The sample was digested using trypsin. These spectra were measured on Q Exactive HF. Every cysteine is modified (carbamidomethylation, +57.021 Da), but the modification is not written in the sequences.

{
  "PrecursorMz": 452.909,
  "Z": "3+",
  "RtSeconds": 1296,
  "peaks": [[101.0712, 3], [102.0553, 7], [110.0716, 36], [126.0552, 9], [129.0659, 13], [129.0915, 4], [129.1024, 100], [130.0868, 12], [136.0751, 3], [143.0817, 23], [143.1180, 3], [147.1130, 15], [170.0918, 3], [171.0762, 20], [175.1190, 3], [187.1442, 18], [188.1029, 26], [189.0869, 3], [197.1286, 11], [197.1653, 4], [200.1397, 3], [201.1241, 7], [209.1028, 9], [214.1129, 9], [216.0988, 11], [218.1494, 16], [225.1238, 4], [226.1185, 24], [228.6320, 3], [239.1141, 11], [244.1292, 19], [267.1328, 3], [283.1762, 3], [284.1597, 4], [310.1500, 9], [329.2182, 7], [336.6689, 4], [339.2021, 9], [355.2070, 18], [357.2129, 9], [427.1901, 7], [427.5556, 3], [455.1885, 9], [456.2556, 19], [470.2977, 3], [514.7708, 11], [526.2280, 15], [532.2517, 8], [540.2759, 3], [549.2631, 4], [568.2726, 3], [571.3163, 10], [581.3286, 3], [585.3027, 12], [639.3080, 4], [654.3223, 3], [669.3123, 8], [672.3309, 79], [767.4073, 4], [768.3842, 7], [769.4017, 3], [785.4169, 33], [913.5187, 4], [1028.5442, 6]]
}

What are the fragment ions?
  129.1024 y1-H2O
  672.3309 y6
  110.0716 immonium H
  785.4169 y7
  188.1029 a2
  456.2556 y4
  244.1292 DK internal
  355.2070 y3
  218.1494 y2
  147.1130 y1
  130.0868 y1-NH3
  585.3027 y5
  239.1141 TH internal
  216.0988 b2
  514.7708 y9++
  571.3163 y10++
  357.2129 LDK internal
  455.1885 SETH internal
  209.1028 HA internal
  310.1500 THA internal
  102.0553 immonium E
  427.1901 b4-NH3
  201.1241 y2-NH3
  768.3842 y7-NH3
  329.2182 KIS internal
  1028.5442 y9
  336.6689 y6++
  913.5187 y8
  767.4073 y7-H2O
  200.1397 y2-H2O
  654.3223 y6-H2O
  568.2726 y5-NH3
  228.6320 y4++
  470.2977 LDKI internal

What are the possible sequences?
NTLDKISETHAK (prob. 0.99)

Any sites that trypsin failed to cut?
Missed after K5; count 1.

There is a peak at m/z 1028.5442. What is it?
m/z 1028.5442 is y9: the last 9 residues (DKISETHAK), charge 1+.